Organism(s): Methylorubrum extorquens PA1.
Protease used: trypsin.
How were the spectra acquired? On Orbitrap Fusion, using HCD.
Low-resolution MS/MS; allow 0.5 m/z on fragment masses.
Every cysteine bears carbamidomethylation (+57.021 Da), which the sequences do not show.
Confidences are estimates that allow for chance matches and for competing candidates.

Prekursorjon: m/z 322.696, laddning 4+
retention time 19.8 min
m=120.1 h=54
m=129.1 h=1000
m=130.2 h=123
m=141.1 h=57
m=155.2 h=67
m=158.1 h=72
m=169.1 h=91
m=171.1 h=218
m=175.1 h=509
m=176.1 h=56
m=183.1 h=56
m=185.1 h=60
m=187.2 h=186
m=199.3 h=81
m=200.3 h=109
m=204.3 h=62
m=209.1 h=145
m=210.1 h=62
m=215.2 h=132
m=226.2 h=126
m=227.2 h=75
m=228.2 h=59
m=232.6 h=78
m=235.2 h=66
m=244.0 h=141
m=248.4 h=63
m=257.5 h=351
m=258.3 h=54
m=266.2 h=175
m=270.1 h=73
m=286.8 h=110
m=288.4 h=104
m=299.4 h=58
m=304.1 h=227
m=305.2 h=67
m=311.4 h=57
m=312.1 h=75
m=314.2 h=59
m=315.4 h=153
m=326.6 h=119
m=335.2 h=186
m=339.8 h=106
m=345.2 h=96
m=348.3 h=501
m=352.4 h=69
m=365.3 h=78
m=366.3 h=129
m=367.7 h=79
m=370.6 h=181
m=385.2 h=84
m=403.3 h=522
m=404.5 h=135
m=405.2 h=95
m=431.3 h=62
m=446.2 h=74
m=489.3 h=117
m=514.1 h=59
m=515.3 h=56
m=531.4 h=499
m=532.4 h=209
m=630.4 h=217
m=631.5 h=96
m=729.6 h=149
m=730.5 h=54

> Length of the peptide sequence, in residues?
Residue count: 11.

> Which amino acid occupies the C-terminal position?
Arginine (R).

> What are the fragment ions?
- y1, 175.1
- y2, 304.1
- y3, 403.3
- y4, 531.4
- y4^2, 266.2
- y5, 630.4
- y6, 729.6
- y6^2, 365.3
- y6^3, 244.0
- b3, 345.2
- b4, 446.2
- y1-NH3, 158.1
- y3 iso1, 404.5
- y4 iso1, 532.4
- y5 iso1, 631.5
- y6 iso1, 730.5

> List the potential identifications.
TDKTIVVKVER [near certain]

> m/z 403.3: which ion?
You are looking at y3 at m/z 403.3, which corresponds to the last 3 residues (VER), charge 1+.

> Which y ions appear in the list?
y1, y2, y3, y4, y5 and y6.